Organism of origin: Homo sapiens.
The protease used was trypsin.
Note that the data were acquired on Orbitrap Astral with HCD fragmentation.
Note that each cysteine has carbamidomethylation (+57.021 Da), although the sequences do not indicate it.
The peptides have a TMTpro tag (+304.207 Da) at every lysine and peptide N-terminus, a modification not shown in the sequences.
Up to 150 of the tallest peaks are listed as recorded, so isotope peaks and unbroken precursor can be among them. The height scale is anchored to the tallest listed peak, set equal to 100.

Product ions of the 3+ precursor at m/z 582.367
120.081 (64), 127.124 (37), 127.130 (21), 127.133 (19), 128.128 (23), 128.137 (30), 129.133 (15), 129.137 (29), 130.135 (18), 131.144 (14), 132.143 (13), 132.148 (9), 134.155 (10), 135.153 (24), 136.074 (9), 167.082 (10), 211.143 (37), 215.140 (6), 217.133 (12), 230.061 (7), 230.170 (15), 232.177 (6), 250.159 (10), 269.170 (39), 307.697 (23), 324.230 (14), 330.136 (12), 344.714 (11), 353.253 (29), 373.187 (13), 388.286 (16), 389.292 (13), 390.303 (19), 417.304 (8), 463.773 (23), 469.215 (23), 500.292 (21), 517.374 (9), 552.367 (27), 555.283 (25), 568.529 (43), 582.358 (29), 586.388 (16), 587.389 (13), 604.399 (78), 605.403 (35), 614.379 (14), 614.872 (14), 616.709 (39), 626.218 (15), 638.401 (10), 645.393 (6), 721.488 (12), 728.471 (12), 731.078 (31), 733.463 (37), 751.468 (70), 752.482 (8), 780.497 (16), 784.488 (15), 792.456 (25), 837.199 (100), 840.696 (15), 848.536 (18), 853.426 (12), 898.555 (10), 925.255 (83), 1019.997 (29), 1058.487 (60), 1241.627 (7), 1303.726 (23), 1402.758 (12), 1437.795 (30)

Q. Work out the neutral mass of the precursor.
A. A neutral mass of 1744.079 Da follows from (m/z − 1.00728) × 3.

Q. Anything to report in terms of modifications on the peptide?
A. The answer is no.

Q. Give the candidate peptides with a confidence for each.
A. LVSFPIGIYK (prob. 0.98)

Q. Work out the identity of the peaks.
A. 120.081 (imm(F)); 127.124 (tag reporter); 127.130 (tag reporter); 127.133 (tag reporter); 128.128 (tag reporter); 128.137 (tag reporter); 129.133 (tag reporter); 129.137 (tag reporter); 130.135 (tag reporter); 131.144 (tag reporter); 132.143 (tag reporter); 132.148 (tag reporter); 134.155 (tag reporter); 135.153 (tag reporter); 136.074 (imm(Y)); 307.697 (y2 2+); 390.303 (a1); 517.374 (b2); 586.388 (b3-H2O); 587.389 (b3-H2O 13C); 604.399 (b3); 605.403 (b3 13C); 614.379 (y2); 614.872 (y8 2+); 733.463 (b4-H2O); 751.468 (b4); 784.488 (y4); 848.536 (b5)

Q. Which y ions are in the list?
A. y2, y4 and y8.

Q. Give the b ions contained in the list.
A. b2, b3, b4 and b5.

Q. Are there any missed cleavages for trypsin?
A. None.